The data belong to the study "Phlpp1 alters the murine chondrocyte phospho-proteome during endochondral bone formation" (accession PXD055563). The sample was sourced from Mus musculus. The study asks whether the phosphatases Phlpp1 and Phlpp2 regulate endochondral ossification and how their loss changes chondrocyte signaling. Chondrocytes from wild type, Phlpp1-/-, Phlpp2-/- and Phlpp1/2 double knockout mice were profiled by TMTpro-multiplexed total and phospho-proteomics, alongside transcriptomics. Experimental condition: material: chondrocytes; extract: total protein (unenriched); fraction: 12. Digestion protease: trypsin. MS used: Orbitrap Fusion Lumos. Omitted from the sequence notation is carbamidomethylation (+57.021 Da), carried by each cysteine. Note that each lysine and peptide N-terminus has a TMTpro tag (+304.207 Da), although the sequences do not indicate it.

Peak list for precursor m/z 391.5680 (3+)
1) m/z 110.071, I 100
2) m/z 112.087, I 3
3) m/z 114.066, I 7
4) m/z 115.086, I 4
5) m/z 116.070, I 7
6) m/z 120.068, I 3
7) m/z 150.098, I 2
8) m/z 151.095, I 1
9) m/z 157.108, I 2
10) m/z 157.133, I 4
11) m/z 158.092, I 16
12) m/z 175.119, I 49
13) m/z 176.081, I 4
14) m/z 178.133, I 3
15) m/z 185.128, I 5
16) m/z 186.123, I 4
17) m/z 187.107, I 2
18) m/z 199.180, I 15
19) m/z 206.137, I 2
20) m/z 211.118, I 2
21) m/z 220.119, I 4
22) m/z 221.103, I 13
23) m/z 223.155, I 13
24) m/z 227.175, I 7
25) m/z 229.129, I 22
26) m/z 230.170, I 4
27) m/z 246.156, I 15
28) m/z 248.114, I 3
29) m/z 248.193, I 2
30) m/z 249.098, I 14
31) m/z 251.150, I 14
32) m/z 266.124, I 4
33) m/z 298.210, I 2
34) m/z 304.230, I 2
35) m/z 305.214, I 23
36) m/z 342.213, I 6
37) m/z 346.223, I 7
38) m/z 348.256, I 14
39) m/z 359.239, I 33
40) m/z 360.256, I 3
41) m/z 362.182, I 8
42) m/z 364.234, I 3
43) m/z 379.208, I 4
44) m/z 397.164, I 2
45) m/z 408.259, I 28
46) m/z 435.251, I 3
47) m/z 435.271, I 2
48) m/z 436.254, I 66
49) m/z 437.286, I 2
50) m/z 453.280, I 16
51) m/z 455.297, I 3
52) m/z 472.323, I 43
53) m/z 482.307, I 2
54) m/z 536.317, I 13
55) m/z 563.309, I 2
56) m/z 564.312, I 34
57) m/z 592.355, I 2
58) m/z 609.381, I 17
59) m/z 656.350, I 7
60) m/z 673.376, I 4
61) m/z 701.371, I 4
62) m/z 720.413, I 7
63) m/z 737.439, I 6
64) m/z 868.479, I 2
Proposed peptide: MQHLIAR, firm, 99%
Molecular formula: C45[13C]7H90N14[15N]2O12S
Calculated mass: 1171.6820 Da
Intensity explained: 79%
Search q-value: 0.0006
Marked peaks: 110.071 = imm H | 112.087 = imm R-17 | 157.108 = y1-18 | 157.133 = int. IA-28 | 158.092 = y1-17 | 175.119 = y1 | 185.128 = int. IA | 199.180 = int. LI-28 | 223.155 = int. HL-28 | 227.175 = int. LI | 229.129 = y2-17 | 246.156 = y2 | 251.150 = int. HL | 266.124 = int. QH | 298.210 = int. LIA | 305.214 = whole tag | 342.213 = y3-17 | 359.239 = y3 | 364.234 = int. HLI | 379.208 = int. QHL | 408.259 = a1 | 435.271 = int. HLIA | 436.254 = b1 | 455.297 = y4-17 | 472.323 = y4 | 536.317 = a2 | 564.312 = b2 | 592.355 = y5-17 | 609.381 = y5 | 673.376 = a3 | 701.371 = b3 | 720.413 = y6-17 | 737.439 = y6